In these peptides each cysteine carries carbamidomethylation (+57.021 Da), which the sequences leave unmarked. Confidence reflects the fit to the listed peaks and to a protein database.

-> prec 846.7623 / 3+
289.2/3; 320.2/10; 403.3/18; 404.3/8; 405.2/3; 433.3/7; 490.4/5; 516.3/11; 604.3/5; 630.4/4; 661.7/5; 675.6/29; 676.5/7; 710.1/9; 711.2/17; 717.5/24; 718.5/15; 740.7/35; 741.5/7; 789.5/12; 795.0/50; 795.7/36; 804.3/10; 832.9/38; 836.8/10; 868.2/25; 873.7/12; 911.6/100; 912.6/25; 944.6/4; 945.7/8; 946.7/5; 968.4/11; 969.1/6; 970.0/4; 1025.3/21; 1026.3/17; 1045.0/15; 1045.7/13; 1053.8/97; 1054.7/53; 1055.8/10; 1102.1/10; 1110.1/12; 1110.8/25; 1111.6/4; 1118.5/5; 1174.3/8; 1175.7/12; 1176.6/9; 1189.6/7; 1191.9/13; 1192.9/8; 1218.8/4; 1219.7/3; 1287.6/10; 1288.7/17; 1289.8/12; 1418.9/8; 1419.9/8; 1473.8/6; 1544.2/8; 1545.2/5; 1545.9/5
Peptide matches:
#1 (+43.01)-LYIGNLSENAAPSDLESIFKDAK (0.40)
Fragment annotation: 320.2 b(2) | 433.3 b(3) | 490.4 b(4) | 604.3 b(5) | 675.6 y(12)++ | 711.2 y(13)++ | 717.5 b(6) | 740.7 y(21)+++ | 795.0 y(22)+++ | 804.3 b(7) | 868.2 y(16)++ | 911.6 y(17)++ | 968.4 y(18)++ | 1025.3 y(19)++ | 1053.8 y(20)++ | 1110.1 y(21)++ | 1118.5 b(10) | 1189.6 b(11) | 1191.9 y(22)++ | 1473.8 y(14)-H2O

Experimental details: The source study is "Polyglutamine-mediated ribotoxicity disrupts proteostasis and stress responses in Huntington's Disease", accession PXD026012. The study's record names Homo sapiens and Mus musculus. Sample details: method: CID, ion trap MS/MS peak list (MaxQuant). The digestion used trypsin. Low-resolution MS/MS; allow 0.5 m/z on fragment masses.